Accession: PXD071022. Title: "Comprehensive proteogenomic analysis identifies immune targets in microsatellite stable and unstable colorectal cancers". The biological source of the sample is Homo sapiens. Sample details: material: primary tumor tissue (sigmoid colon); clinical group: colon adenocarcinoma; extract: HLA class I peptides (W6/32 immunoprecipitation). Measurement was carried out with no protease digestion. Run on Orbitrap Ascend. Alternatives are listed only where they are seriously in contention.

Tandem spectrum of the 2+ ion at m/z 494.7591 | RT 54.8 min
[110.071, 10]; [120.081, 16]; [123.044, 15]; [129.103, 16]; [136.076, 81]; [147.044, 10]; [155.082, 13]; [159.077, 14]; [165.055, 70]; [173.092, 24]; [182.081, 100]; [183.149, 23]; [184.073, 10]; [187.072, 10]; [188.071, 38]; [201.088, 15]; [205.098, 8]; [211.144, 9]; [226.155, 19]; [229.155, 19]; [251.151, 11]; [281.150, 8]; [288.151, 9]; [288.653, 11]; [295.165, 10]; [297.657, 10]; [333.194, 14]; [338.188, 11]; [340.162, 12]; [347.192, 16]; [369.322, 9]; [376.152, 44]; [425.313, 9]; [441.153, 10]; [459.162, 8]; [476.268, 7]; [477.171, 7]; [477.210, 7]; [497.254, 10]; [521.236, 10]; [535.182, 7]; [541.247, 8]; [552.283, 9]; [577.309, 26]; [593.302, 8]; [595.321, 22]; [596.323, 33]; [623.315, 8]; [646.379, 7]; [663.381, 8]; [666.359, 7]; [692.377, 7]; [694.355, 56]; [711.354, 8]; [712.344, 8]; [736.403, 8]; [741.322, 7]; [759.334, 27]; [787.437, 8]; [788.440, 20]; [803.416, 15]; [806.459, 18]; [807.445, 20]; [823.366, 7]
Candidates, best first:
#1 TALHEAALY (near certain, 99%)
Modifications: none | Calculated monoisotopic mass: 987.5025 Da | Matched intensity: 31% | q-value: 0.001 | Protein match: Caskin-2 (CASKIN2, Q8WXE0) | Position in protein: 223-231 | Taxon: Homo sapiens | Measured neutral mass: 987.504 Da | Order taken from the database: T1-A2, L3-E5
Fragment annotation: 110.071 (immonium H) | 136.076 (immonium Y) | 155.082 (b2-18) | 173.092 (b2) | 182.081 (y1) | 295.165 (y2) | 552.283 (b5) | 595.321 (a6) | 623.315 (b6) | 666.359 (a7) | 694.355 (b7)